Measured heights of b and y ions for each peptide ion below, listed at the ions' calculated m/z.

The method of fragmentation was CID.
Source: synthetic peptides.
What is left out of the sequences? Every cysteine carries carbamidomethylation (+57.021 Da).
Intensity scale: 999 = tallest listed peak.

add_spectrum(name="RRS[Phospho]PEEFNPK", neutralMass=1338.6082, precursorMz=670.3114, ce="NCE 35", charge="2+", MZ=np.array([244.17,313.21,353.66,358.21,382.18,418.18,480.21,491.71,505.28,514.21,548.73,592.26,597.26,634.32,706.30,763.36,835.35,860.41,982.41,1027.41,1096.46,1183.51,1193.51]), rel=np.array([370,230,20,100,470,30,80,80,460,20,719,50,380,350,320,20,569,549,270,110,999,30,20]), annotation=["y2","b2","b5(2+)","y3","y6(2+)","b6(2+)","b3","b7(2+)","y4","y8(2+)","b8(2+)","y9(2+)","b9(2+)","y5","b5","y6","b6","y7","b7","y8","b8","y9","b9"])

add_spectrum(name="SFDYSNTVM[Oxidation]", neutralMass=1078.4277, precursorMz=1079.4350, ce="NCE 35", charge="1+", MZ=np.array([350.13,366.17,480.21,513.20,567.24,600.23,714.27,730.31,815.32,845.33,914.39]), rel=np.array([38,38,102,51,141,64,141,115,410,115,999]), annotation=["b3","y3","y4","b4","y5","b5","b6","y6","b7","y7","b8"])

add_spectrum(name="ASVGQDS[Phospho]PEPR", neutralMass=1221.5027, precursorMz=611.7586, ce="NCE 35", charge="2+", MZ=np.array([175.12,258.14,272.17,315.17,401.21,443.22,454.68,483.19,498.27,532.72,558.25,576.24,665.27,725.25,780.29,908.35,951.35,965.37,1064.44]), rel=np.array([10,20,390,40,20,80,40,370,350,999,170,130,220,50,270,20,160,450,30]), annotation=["y1","b3","y2","b4","y3","b5","y7(2+)","y8(2+)","y4","y9(2+)","b6","y10(2+)","y5","b7","y6","y7","b9","y8","y9"])

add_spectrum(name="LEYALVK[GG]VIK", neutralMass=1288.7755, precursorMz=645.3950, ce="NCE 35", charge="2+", MZ=np.array([243.13,260.20,359.27,406.20,407.28,477.23,515.80,524.33,572.34,588.85,590.32,601.40,689.39,700.47,813.56,884.59,931.52,1030.59,1047.66,1143.68,1176.70]), rel=np.array([280,100,270,190,70,220,30,999,40,250,290,719,320,769,599,500,190,190,689,410,30]), annotation=["b2","y2","y3","b3","y6(2+)","b4","b8(2+)","y8(2+)","b9(2+)","y9(2+)","b5","y4","b6","y5","y6","y7","b7","b8","y8","b9","y9"])

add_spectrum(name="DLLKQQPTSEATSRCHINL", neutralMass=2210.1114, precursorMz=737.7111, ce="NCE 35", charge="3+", MZ=np.array([229.12,246.14,342.20,359.23,462.76,470.30,496.29,536.27,570.80,598.36,600.79,606.32,644.31,656.32,694.83,700.36,726.41,743.36,778.41,807.39,812.42,858.42,871.42,899.45,924.51,926.95,935.47,983.49,992.01,1000.50,1071.54,1140.59,1200.58,1287.61,1485.71]), rel=np.array([59,36,59,24,12,36,24,48,36,71,12,59,59,559,964,262,226,83,59,95,71,119,345,83,24,999,381,702,131,95,48,24,12,12,12]), annotation=["b2","y2","b3","y3","b8(2+)","b4","y4","y9(2+)","b10(2+)","b5","y10(2+)","b11(2+)","y11(2+)","y5","y12(2+)","b13(2+)","b6","y13(2+)","b14(2+)","y14(2+)","y6","b15(2+)","y15(2+)","y7","b8","b16(2+)","y16(2+)","b17(2+)","y17(2+)","y8","y9","b10","y10","y11","y13"])

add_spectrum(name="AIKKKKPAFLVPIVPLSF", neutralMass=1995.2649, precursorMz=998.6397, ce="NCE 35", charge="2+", MZ=np.array([441.32,463.26,562.32,563.38,569.41,612.91,661.44,675.41,697.51,717.98,767.52,772.46,816.04,842.53,865.60,871.53,872.58,906.58,916.10,963.12,984.61,1012.67,1125.75,1131.68,1224.82,1299.77,1321.87,1427.87,1434.96,1534.02,1555.96]), rel=np.array([30,420,70,20,60,40,30,40,80,100,669,410,70,70,40,70,240,140,380,20,20,40,110,20,999,100,20,60,90,649,40]), annotation=["b4","y4","y5","b10(2+)","b5","b11(2+)","b12(2+)","y6","b6","b13(2+)","b14(2+)","y7","b15(2+)","y15(2+)","b8","y8","b16(2+)","y16(2+)","b17(2+)","y17(2+)","y9","b9","b10","y10","b11","y12","b12","y13","b13","b14","y14"])

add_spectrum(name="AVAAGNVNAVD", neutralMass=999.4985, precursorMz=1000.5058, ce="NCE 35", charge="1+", MZ=np.array([484.25,583.32,688.33,697.36,759.36,768.40,830.40,867.47]), rel=np.array([30,100,30,120,150,350,160,999]), annotation=["b6","b7","y7","b8","y8","b9","y9","b10"])